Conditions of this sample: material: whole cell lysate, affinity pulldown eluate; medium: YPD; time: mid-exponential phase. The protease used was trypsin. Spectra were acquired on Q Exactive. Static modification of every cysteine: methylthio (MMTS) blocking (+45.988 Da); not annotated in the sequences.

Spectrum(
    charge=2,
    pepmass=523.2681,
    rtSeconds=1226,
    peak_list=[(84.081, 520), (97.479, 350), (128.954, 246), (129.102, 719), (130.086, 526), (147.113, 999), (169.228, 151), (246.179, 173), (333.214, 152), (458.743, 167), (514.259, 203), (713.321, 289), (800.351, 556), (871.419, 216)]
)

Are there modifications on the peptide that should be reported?
No, none.

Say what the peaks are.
{"84.081": "immonium K-NH3", "129.102": "y1-H2O", "130.086": "y1-NH3", "147.113": "y1", "246.179": "y2", "333.214": "y3", "458.743": "y8 2+", "514.259": "parent-H2O 2+", "713.321": "b6", "800.351": "b7"}

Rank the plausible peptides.
  ERNPSESVK, probability 99%

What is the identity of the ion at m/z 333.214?
For m/z 333.214, the assignment is y3: the last 3 residues (SVK), charge 1+.

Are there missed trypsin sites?
1 in total, after R2.

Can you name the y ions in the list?
y1, y2, y3 and y8.